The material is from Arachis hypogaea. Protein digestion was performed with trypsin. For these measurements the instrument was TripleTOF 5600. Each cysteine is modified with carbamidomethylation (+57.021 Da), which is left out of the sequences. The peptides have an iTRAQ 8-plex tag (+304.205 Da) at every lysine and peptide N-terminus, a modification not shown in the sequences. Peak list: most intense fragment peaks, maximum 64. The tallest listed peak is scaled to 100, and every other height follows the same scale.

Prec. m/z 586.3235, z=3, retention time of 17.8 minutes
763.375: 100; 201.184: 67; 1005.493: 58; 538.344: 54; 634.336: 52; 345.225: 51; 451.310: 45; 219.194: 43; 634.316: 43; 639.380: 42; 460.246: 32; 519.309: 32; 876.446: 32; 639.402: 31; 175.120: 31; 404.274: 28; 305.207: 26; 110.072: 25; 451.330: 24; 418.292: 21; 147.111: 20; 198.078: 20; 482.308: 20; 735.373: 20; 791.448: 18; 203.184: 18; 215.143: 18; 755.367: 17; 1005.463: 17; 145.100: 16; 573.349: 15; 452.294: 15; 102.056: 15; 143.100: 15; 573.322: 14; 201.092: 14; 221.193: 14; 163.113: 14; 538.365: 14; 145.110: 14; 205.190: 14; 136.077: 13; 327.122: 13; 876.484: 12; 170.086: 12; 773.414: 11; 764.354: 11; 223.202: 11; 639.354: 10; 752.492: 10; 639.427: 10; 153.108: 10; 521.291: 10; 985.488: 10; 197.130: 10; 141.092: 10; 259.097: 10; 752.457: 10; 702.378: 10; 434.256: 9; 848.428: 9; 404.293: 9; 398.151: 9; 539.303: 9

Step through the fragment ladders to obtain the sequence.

Taking the precursor at m/z 586.3235 with its charge of 3+, we get a neutral mass of 1755.949 Da.

The y series goes from the C-terminus, and its starting value is water plus a proton (19.018):
y1 451.310: +432.292 = K(+304.21)
y2 538.344: +87.034 = S
y3 639.402: +101.058 = T
y4 752.492: +113.090 = L/I
Interval from the last y ion to the full peptide (MH+): 1004.46 = a gap that this step does not resolve

Reading from the N-terminal end, the b series starts at a proton (1.007):
b1 404.274: +403.267 = V with the terminal +304.21
b2 519.309: +115.035 = D
b3 634.336: +115.027 = D
b4 763.375: +129.039 = E
b5 876.446: +113.071 = L/I
b6 1005.493: +129.047 = E

This spectrum was matched to VDDELEITSK, which has a computed mass of 1755.972 Da. Telling L from I takes more than these masses.

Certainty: confident
Labelled peaks:
102.056	imm(E)
404.274	b1
451.310	y1
519.309	b2
538.344	y2
634.336	b3
639.402	y3
735.373	a4
752.492	y4
763.375	b4
876.446	b5
1005.493	b6